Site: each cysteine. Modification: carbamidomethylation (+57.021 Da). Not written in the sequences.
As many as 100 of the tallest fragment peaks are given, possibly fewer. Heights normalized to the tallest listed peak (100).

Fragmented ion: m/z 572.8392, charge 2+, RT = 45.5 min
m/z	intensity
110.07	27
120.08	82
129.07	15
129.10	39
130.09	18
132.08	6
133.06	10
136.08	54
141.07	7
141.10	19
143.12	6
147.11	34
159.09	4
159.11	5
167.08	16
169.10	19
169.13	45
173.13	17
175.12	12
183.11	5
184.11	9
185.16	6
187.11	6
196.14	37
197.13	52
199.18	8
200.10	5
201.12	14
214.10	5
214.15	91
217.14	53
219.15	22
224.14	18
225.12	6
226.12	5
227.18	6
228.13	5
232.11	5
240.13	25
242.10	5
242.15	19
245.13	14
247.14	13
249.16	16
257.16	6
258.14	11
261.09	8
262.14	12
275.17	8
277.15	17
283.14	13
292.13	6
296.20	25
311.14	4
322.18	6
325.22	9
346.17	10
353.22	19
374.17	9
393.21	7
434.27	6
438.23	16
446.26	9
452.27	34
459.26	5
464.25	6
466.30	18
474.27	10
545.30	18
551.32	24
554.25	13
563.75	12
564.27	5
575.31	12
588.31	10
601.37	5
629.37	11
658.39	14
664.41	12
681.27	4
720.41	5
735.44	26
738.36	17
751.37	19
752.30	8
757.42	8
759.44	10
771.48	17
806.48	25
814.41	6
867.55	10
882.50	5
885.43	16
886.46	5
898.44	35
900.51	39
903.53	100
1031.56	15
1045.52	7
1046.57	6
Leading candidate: QLPAAILYQK, 0.99
Modified residues: none | Backbone bonds with an ion: 8 of 9 | Observed mass: 1143.664 Da
Assignments: 903.53 y8, 214.15 a2, 136.08 imm Y, 129.10 y1-H2O, 147.11 y1, 452.27 y8++, 735.44 y6, 806.48 y7, 240.13 int PAA, 551.32 y4, 353.22 int LPAA, 242.15 b2, 130.09 y1-NH3, 466.30 int PAAIL, 224.14 b2-H2O, 438.23 y3, 664.41 y5, 629.37 int PAAILY, 258.14 y2-NH3, 275.17 y2, 393.21 b4-NH3, 322.18 b3-NH3, 225.12 b2-NH3, 464.25 b5-NH3, 257.16 y2-H2O
Probably mixed in: VFFYNPTTR/2 at m/z 572.79, with 175.12 y1, 247.14 b2, 474.27 y4, 588.31 y5, 751.37 y6, 898.44 y7, 1045.52 y8

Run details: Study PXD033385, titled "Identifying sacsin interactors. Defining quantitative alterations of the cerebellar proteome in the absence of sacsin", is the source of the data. Species listed for the study: Homo sapiens and Mus musculus. The sample: strain: C57BL/6; material: cerebellum; genotype: Sacs knockout; extract: whole tissue lysate (8 M urea); method: Orbitrap Exploris 480. Proteins were proteolysed with trypsin. Note that fragmentation was by HCD.